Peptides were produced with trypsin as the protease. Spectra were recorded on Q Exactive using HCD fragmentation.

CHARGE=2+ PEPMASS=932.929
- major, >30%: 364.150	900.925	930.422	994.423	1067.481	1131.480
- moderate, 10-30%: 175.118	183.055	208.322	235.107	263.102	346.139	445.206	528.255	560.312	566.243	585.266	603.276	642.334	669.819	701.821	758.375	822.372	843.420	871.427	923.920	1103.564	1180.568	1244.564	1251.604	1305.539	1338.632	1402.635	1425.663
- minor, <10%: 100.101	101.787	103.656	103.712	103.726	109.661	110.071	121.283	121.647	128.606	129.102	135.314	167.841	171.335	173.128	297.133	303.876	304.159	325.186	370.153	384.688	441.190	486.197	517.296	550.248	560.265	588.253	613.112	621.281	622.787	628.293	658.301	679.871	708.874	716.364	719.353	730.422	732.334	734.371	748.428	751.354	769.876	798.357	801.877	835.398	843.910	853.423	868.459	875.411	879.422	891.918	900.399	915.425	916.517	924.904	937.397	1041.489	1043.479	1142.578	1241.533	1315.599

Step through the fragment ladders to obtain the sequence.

The precursor sits at m/z 932.929 with charge 2+, so the neutral mass is 1863.843 Da.

The y-ion series, read from the C-terminus, with a start of 19.018 (water plus a proton):
y1 175.118: +156.100 = R
y2 304.159: +129.041 = E
y4 560.312: +256.153 = a gap that could be K + Q
y6 822.372: +262.060 = a gap that could be D + M(+15.99)
y7 937.397: +115.025 = D
y8 994.423: +57.026 = G
y9 1131.480: +137.057 = H
y10 1244.564: +113.084 = L/I
y11 1315.599: +71.035 = A
y12 1402.635: +87.036 = S
Last y ion to MH+: 462.22 = a gap, left open

The b ions, taken from the N-terminus, build up from a proton (1.007):
b2 263.102: +262.095 = a gap that could be D + F, or M + M
b3 364.150: +101.048 = T
b 550.248: +186.098 = a gap that could be W, or S + V
b 621.281: +71.033 = A
b 734.371: +113.090 = L/I
b 871.427: +137.056 = H
b 1043.479: +172.052 = a gap that could be D + G
b 1305.539: +262.060 = a gap that could be D + M(+15.99)

The complement of y 1402.635 lies 99.07 from b 364.150: V

Partial sequence: {262.095}TVSALHGD{262.060}{256.153}ER. Any L could be I.

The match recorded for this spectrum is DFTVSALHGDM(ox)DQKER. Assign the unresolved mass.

The gap of 262.095 is DF, calculated 262.095.
The gap of 262.060 is M(ox)D, calculated 262.062.
The gap of 256.153 is QK, calculated 256.154.
The whole peptide comes to 1863.842 Da, against 1863.843 measured.

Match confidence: confident
Fragment assignments:
- 900.925: precursor-CH4SO++
- 994.423: y8
- 1131.480: y9
- 1067.481: y9-CH4SO
- 930.422: y8-CH4SO
- 364.150: b3
- 1402.635: y12
- 346.139: b3-H2O
- 560.312: y4
- 871.427: b8
- 1244.564: y10
- 701.821: y12++
- 175.118: y1
- 822.372: y6
- 1180.568: y10-CH4SO
- 1251.604: y11-CH4SO
- 1338.632: y12-CH4SO
- 923.920: precursor-H2O++
- 263.102: b2
- 566.243: y9++
- 445.206: b4-H2O
- 603.276: b6-H2O
- 235.107: a2
- 669.819: y12-CH4SO++
- 1305.539: b12
- 758.375: y6-CH4SO
- 1315.599: y11
- 751.354: y13++
- 621.281: b6
- 875.411: y15++
- 801.877: y14++
- 658.301: y11++
- 1043.479: b10
- 719.353: y13-CH4SO++
- 734.371: b7
- 110.071: imm. H
- 716.364: b7-H2O
- 550.248: b5
- 853.423: b8-H2O
- 937.397: y7
- 769.876: y14-CH4SO++
- 304.159: y2
- 1241.533: b12-CH4SO
- 622.787: y10++